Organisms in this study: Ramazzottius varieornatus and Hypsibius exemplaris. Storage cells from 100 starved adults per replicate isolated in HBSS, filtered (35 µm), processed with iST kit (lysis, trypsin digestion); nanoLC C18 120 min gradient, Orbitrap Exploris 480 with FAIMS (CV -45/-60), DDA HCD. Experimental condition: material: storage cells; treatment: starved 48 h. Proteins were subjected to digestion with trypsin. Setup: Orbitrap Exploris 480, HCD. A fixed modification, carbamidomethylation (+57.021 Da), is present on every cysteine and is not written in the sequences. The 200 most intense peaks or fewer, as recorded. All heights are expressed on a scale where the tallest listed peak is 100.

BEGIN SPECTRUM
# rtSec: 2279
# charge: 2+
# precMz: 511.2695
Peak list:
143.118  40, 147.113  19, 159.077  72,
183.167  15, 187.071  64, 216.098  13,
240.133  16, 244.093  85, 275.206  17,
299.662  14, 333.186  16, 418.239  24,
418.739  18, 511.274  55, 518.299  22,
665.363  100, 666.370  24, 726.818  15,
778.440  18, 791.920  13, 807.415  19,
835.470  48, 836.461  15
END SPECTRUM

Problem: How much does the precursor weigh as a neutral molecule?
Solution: It comes to 1020.524 Da, via (m/z − 1.00728) × 2.

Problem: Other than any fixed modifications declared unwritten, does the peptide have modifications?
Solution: No, nothing to report.

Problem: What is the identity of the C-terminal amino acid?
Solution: Lysine, i.e. K.

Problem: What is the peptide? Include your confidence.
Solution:
1. DAGIFDQKK [0.99]

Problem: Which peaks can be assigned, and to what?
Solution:
y1: 147.113
a2: 159.077
b2: 187.071
a3: 216.098
b3: 244.093
y2: 275.206
y5++: 333.186
y7++: 418.239
y7++ M+1: 418.739
y4: 518.299
y5: 665.363
y5 M+1: 666.370
y6: 778.440
y7: 835.470